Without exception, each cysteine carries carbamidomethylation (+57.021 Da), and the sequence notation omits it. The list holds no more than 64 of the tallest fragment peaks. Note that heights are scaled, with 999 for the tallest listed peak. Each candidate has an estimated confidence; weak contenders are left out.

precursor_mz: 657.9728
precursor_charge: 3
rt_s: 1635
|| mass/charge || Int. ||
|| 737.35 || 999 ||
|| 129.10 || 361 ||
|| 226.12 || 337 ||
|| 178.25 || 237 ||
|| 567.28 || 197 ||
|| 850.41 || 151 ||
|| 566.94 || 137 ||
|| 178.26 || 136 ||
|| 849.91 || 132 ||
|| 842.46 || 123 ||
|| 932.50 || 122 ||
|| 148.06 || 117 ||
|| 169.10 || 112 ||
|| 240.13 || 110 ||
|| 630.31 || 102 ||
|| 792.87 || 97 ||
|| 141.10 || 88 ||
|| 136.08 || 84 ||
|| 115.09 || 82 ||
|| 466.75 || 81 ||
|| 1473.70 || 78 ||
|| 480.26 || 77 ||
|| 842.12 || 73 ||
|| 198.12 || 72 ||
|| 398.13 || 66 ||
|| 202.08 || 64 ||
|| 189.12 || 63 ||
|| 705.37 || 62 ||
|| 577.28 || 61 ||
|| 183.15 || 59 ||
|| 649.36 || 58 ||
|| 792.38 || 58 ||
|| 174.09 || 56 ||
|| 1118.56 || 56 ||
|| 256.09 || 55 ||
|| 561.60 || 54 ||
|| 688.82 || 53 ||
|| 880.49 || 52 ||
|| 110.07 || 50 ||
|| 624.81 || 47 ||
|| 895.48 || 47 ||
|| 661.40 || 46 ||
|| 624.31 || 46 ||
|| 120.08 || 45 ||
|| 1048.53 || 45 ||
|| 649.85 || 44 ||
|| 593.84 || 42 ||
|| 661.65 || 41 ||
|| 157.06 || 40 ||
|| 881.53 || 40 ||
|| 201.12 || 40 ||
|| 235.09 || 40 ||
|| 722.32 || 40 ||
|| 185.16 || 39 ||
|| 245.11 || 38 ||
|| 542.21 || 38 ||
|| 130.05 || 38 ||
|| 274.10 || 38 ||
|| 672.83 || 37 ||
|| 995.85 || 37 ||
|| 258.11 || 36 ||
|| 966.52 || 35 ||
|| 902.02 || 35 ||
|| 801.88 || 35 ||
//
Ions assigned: 737.35: y13++, 567.28: y15+++ iso1, 850.41: y15++ iso1, 566.94: y15+++, 849.91: y15++, 932.50: y8, 148.06: y1, 792.87: y14-NH3++, 466.75: y8++, 1473.70: y13, 705.37: y5, 577.28: y4, 792.38: y14-H2O++, 1118.56: y10, 256.09: b3-H2O, 688.82: y12++, 624.81: y11++ iso1, 624.31: y11++, 542.21: internal PEEAD, 130.05: y1-H2O, 274.10: b3
Likeliest peptide: ASDPQPEEADGGLKSWRE
Estimated confidence: 0.99
Competing matches: none found
Formula: C83H126N24O32
Measured neutral mass: 1970.897 Da
Stretches of unproven order: A1-D3, P4-Q5, A9-D10, G11-L13, S15-R17

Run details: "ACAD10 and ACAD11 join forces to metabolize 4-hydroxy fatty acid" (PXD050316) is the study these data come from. The sample material stems from Homo sapiens. Conditions of this sample: material: cell lysate affinity pull-down; extract: anti-HA pull-down. The digestion used Glu-C. Mass spectrometer: Orbitrap Fusion Lumos. Fragmentation method: HCD.